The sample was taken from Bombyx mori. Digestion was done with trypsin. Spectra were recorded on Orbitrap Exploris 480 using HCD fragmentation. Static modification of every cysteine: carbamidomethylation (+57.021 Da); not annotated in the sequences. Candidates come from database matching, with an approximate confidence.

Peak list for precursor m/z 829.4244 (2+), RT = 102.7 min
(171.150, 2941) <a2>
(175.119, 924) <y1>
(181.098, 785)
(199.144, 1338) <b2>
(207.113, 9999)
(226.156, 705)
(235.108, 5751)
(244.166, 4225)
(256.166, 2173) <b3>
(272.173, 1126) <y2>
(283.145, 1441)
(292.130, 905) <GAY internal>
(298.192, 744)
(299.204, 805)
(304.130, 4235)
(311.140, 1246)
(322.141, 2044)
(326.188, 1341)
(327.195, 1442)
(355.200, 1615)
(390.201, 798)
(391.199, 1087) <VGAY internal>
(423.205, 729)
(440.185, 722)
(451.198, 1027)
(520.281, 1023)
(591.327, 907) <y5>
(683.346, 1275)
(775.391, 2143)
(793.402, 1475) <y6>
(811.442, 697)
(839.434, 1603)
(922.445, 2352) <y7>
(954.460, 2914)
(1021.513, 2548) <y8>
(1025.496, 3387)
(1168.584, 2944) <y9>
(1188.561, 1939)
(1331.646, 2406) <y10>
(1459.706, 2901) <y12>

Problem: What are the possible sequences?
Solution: VVGAYFVEW[Oxidation]GVYPR
Confidence in the match: strong, 90%
Other candidates: none found

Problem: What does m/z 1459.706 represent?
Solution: At m/z 1459.706 the ion is y12, which denotes the last 12 residues (GAYFVEWGVYPR), charge 1+.

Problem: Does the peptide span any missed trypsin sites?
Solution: No, none.

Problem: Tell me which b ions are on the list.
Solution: b2 and b3.

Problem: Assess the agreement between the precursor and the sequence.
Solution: With a calculated m/z of 829.4223, the error comes to +2.5 ppm.